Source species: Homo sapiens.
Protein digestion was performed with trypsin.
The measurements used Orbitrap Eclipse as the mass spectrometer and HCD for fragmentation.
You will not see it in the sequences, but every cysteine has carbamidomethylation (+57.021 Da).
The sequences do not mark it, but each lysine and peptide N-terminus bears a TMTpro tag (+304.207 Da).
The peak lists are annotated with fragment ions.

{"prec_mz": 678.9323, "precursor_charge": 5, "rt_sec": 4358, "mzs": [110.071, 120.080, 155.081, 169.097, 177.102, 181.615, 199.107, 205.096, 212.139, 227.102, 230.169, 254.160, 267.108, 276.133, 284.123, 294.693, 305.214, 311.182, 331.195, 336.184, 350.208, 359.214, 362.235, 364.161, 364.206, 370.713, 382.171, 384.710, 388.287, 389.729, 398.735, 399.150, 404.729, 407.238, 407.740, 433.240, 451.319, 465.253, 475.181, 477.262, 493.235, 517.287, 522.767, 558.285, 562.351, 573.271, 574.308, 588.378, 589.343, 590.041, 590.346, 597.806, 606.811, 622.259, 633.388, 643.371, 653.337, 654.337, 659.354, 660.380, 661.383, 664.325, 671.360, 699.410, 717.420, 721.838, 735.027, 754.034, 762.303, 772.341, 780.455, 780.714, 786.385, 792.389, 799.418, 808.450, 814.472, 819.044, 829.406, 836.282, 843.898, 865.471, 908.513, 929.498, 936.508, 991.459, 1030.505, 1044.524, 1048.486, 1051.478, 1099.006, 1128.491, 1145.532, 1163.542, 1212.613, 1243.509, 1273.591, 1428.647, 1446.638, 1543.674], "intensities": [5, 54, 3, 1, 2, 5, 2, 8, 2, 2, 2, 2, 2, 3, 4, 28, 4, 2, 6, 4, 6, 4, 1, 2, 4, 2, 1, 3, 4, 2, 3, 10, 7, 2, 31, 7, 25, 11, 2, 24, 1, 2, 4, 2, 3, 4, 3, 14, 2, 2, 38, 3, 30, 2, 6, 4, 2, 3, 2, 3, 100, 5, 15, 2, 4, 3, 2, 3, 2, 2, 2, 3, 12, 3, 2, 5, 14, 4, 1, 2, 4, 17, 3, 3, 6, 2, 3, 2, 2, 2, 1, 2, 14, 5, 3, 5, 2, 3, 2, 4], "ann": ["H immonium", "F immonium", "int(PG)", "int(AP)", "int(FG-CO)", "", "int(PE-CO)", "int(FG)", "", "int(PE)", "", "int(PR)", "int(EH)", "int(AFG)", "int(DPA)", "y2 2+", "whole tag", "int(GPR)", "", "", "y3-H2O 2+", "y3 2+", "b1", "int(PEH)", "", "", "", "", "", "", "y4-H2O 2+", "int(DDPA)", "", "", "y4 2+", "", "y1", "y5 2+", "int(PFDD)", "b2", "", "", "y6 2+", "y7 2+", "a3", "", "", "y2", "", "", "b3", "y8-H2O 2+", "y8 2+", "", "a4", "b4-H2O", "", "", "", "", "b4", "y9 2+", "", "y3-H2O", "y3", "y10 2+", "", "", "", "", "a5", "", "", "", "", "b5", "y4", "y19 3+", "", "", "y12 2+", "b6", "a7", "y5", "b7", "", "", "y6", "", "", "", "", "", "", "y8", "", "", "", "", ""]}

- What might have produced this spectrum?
  #1 GDLAFGAPGPRPPS[Phospho]PFDDPADDPEHK (0.99)

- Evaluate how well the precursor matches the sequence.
  The m/z should be 678.9316 in theory, so the error is +1.1 ppm.

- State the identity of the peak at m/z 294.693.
  The peak at m/z 294.693 is the ion y2 2+, which here means the last 2 residues (HK), charge 2+.